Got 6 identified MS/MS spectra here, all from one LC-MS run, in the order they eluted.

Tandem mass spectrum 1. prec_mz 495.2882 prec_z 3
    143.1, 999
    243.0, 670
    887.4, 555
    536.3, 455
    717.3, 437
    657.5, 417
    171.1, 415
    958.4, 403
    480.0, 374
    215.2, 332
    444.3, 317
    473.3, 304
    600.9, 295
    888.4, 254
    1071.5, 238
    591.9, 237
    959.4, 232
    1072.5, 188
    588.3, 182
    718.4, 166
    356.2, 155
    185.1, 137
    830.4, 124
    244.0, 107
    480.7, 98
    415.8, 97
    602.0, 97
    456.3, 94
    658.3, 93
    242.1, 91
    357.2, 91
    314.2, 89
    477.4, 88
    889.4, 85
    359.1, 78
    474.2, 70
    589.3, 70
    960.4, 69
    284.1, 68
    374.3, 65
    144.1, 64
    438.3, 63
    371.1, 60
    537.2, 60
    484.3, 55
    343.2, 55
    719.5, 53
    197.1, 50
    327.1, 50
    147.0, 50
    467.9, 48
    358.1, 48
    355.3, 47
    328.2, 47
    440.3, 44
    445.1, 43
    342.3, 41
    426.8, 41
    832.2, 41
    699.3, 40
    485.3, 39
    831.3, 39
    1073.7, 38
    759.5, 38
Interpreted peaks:
143.1: a2
147.0: y1
171.1: b2
284.1: b3
356.2: y3-H2O
359.1: y6^2
374.3: y3
415.8: y7^2
444.3: y8^2
473.3: y4
474.2: y4 iso1
480.0: y9^2
536.3: y10^2
588.3: y5
589.3: y5 iso1
591.9: y11-H2O^2
600.9: y11^2
657.5: y12^2
699.3: y6-H2O
717.3: y6
718.4: y6 iso1
830.4: y7
831.3: y7 iso1
887.4: y8
888.4: y8 iso1
958.4: y9
959.4: y9 iso1
1071.5: y10
1072.5: y10 iso1
Best candidate: AVLELAGIEDVRAK
Confidence: high, 99%
Backbone bonds with an ion: 11 of 13
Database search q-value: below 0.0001
Residues whose order the peaks leave open: A1-V2, R12-A13

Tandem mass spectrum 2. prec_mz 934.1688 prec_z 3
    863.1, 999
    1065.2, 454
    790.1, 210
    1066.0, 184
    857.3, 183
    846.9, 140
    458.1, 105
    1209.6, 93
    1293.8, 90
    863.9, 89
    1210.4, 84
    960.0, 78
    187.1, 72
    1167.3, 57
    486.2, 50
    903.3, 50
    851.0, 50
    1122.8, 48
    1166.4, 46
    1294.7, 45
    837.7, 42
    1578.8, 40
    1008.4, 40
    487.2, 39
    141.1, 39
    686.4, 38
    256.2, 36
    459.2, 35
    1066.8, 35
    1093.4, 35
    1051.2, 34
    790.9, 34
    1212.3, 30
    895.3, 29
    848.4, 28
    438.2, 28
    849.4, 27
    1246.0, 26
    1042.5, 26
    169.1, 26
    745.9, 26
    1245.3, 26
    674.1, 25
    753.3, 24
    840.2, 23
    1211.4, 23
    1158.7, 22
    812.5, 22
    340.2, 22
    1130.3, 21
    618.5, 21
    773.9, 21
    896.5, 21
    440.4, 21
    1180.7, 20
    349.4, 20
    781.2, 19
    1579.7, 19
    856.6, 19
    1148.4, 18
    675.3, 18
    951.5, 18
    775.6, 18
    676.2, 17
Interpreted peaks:
187.1: a2
486.2: y4
686.4: y6
790.1: y15^2
846.9: y16^2
851.0: b17-H2O^2
863.1: y25^3
903.3: y17^2
960.0: y18^2
1065.2: y20^2
1122.8: y21^2
1166.4: y22^2
1209.6: y23^2
1245.3: y24^2
1293.8: y25^2
1578.8: y15
1579.7: y15 iso1
Best candidate: DVPASSDPLNIIPSGVRPPSDTVPNKK
Confidence: fairly high, 90%
Backbone bonds with an ion: 12 of 26
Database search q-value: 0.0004
Residues whose order the peaks leave open: D1-V2, P8-L9, P13-D21, T22-V23, P24-K27

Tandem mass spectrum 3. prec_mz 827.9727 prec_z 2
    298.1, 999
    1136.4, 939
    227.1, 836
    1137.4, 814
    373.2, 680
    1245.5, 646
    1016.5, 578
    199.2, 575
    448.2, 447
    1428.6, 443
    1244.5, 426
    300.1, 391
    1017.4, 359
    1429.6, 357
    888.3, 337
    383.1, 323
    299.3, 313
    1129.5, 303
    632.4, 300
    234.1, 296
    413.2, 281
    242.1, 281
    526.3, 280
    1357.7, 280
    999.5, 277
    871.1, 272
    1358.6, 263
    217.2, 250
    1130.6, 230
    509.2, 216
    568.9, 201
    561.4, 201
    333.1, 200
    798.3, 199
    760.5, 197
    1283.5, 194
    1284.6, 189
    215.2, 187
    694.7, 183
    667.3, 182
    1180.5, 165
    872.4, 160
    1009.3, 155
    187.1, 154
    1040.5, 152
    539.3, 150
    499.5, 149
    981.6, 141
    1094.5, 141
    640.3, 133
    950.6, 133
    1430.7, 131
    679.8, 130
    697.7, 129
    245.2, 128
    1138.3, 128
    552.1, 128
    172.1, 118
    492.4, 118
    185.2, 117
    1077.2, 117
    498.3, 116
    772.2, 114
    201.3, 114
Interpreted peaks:
199.2: a2
227.1: b2
234.1: y2
298.1: b3
333.1: y3
448.2: y4
498.3: a5
526.3: b5
561.4: y5
632.4: y6
679.8: y12^2
760.5: y7
888.3: y8
999.5: y9-NH3
1016.5: y9
1017.4: y9 iso1
1094.5: b10
1129.5: y10
1130.6: y10 iso1
1244.5: y11
1357.7: y12
1358.6: y12 iso1
1428.6: y13
1429.6: y13 iso1
Best candidate: LIAIDIQQQAIDVSK
Confidence: high, 99%
Backbone bonds with an ion: 12 of 14
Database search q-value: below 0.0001
Residues whose order the peaks leave open: S14-K15

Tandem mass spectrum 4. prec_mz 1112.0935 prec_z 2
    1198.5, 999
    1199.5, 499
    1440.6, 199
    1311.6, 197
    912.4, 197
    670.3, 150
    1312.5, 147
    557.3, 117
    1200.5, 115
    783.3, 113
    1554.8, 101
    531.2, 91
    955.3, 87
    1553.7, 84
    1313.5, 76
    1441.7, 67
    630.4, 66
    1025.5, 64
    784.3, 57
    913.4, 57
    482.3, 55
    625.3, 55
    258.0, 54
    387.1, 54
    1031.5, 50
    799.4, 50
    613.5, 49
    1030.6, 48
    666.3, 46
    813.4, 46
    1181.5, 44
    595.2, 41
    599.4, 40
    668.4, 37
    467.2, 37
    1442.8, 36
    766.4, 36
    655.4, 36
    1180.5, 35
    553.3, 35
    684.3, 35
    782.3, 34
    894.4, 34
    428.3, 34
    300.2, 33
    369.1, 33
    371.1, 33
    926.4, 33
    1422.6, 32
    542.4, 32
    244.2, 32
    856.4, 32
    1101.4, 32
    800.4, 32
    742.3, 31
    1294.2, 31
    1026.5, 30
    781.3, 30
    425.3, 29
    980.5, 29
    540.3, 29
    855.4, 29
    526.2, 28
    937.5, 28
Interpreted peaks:
244.2: y2
300.2: b3
531.2: y5
557.3: b5
630.4: y6
670.3: b6
742.3: y7-NH3
766.4: b7-NH3
783.3: b7
784.3: b7 iso1
855.4: y8-NH3
894.4: b8-H2O
912.4: b8
913.4: b8 iso1
955.3: y9-H2O
1025.5: b9
1026.5: b9 iso1
1030.6: y10
1101.4: y11
1180.5: y12-H2O
1181.5: y12-NH3
1198.5: y12
1199.5: y12 iso1
1311.6: y13
1312.5: y13 iso1
1422.6: y14-H2O
1440.6: y14
1441.7: y14 iso1
1553.7: y15
1554.8: y15 iso1
Best candidate: AVEQELLELPAGTLEVGETPK
Confidence: high, 99%
Backbone bonds with an ion: 11 of 20
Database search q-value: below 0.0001
Residues whose order the peaks leave open: A1-E3, Q4-E5, G12-E15, G17-T19, P20-K21

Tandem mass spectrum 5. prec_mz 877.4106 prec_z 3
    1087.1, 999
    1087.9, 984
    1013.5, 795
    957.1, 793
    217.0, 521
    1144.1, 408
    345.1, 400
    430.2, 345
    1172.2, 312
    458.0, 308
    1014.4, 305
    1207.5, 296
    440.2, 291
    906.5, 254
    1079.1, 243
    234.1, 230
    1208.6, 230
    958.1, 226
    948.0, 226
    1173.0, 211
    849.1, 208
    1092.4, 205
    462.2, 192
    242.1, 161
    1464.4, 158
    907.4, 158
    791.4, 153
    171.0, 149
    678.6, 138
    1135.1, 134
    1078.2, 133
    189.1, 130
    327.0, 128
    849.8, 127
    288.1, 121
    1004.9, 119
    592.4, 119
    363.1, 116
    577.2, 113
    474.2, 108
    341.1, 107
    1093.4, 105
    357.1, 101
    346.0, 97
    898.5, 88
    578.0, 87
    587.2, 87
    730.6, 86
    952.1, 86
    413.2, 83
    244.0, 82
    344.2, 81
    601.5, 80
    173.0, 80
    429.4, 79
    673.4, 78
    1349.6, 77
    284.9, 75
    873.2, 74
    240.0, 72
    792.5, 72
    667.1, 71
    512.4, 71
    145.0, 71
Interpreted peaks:
145.0: b3^2
189.1: a2
217.0: b2
234.1: y2
288.1: b3
345.1: b4
363.1: y3
430.2: a5
440.2: b5-H2O
458.0: b5
462.2: y4
577.2: y5
587.2: b6-H2O
791.4: y7
792.5: y7 iso1
849.1: y14^2
906.5: y8 or y15^2
948.0: y16-H2O^2
957.1: y16^2
1004.9: y17-NH3^2 or y17-H2O^2
1013.5: y17^2
1078.2: y18-H2O^2
1087.1: y18^2
1092.4: y9
1093.4: y9 iso1
1172.2: y20^2
1207.5: y21^2
1349.6: y11
Best candidate: TDAGLFLTDTMDEKWDLTDVESK
Confidence: high, 99%
Backbone bonds with an ion: 14 of 22
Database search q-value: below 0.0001
Residues whose order the peaks leave open: T1-D2, T8-D9, T10-D12, E13-K14, W15-D16, L17-T18, S22-K23

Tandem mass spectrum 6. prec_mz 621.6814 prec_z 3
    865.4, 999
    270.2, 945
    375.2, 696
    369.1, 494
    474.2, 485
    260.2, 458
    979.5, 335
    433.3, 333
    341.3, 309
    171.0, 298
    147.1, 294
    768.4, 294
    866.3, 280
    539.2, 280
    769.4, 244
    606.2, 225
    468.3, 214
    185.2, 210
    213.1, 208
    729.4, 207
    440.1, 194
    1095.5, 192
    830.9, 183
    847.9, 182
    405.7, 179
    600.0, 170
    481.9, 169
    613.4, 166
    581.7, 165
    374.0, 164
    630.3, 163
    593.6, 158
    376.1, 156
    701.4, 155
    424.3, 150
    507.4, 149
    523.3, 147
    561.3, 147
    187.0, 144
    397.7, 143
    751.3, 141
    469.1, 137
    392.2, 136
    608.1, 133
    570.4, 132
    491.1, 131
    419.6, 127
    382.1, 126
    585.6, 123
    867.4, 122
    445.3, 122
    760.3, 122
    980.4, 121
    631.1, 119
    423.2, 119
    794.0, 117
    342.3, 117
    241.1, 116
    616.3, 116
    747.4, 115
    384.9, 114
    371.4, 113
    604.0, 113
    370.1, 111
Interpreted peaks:
147.1: y1
260.2: y2
270.2: b3
369.1: b4
370.1: b4 iso1
375.2: y3
376.1: y3 iso1
433.3: y7^2
468.3: b5
474.2: y4
768.4: y6
865.4: y7
866.3: y7 iso1
979.5: y8
980.4: y8 iso1
Best candidate: VGLVVSTLDNPFFVDLK
Confidence: high, 99%
Backbone bonds with an ion: 10 of 16
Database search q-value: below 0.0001
Residues whose order the peaks leave open: V1-L3, S6-D9

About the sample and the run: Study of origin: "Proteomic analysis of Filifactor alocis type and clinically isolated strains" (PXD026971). Taxon: Filifactor alocis. Sample conditions: material: cells; medium: fastidious anaerobe agar; time: 3 days; extract: tryptic digest (PreOmics iST). The protein sample was treated with trypsin for digestion. Spectra from Orbitrap Fusion, fragmentation method HCD. MS2 resolution: low (0.5 m/z tolerance).